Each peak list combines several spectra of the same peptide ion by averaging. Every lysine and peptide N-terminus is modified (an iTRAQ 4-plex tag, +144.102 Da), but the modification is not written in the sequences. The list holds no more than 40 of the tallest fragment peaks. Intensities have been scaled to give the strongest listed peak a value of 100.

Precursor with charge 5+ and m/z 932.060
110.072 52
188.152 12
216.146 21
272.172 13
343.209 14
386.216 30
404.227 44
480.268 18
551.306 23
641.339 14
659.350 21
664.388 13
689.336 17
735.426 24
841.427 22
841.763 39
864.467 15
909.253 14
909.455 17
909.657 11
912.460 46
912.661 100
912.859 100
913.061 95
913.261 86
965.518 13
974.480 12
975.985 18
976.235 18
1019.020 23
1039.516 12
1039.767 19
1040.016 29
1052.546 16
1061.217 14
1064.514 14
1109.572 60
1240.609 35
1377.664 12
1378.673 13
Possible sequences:
#1 ASTPSAPAFYSQAPRPPPS[+79.9663]PSRPEQHTVIHMGSTEALAHAPR, low, 60%
#2 ASTPSAPAFYS[+79.9663]QAPRPPPSPSRPEQHTVIHMGSTEALAHAPR, very low, 10%
#3 ASTPSAPAFYSQAPRPPPSPS[+79.9663]RPEQHTVIHMGSTEALAHAPR, very low, 10%
#4 ASTPSAPAFYSQAPRPPPSPSRPEQHT[+79.9663]VIHMGSTEALAHAPR, very low, 5%
Peaks accounted for (best match): y2 (272.172) | y3 (343.209) | y4 (480.268) | y5 (551.306) | y6 (664.388) | y7 (735.426) | y8 (864.467) | y9 (965.518) | y10 (1052.546) | y11 (1109.572) | y12 (1240.609) | y13 (1377.664) | y13++ (689.336) | y23+++ (841.427) | b1 (216.146) | b3 (404.227) | b6 (659.350) | b3-H2O (386.216) | b6-H2O (641.339) | b18-NH3++ (975.985) | b19-H3PO4++ (1019.020) | a1 (188.152) | parent-H3PO4^5 (912.460) | immonium H (110.072) | y23+++ 13C (841.763) | parent-H3PO4^5 13C (912.661) | parent-H3PO4^5 13C2 (912.859) | parent-H3PO4^5 13C3 (913.061) | y13 13C (1378.673)

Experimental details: The sample derives from Mus musculus. The peptide ions were fragmented by HCD.